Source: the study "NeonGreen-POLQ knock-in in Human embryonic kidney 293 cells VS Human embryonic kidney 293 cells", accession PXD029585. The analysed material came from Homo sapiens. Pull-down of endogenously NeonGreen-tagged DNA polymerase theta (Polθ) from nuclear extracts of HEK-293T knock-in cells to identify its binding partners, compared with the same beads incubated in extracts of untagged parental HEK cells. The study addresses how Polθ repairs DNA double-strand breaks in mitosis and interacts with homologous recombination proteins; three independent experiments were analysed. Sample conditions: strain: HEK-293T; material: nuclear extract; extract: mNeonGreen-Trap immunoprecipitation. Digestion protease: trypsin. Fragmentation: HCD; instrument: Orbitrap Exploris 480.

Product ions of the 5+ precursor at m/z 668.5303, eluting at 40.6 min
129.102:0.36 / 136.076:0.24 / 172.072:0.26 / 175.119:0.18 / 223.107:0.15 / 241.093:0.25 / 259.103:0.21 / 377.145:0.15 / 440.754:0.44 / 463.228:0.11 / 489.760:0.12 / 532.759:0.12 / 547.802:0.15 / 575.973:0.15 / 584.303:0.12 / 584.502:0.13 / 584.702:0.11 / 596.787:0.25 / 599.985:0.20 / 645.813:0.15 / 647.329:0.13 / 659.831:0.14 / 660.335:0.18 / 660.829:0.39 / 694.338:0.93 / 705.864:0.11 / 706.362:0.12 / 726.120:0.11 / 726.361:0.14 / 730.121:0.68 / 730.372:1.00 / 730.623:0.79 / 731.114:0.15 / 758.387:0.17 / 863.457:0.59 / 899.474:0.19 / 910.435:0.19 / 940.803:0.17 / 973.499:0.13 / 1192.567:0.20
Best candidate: GNSYPGAAEGRAEAPGQPLKPPEGQEGFSQRR [fairly high, 90%]
Molecular formula: C142H220N46O48
Explained intensity: 33%
Bond coverage: 8 of 31
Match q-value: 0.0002
Organism: Homo sapiens
Peak annotations: 694.338 is y12^2, 863.457 is y15^2, 172.072 is b2, 241.093 is b3-H2O, 136.076 is imm Y, 259.103 is b3, 175.119 is y1, 758.387 is y13^2, 940.803 is y27^3, 575.973 is y15^3, 645.813 is y11^2, 463.228 is y12^3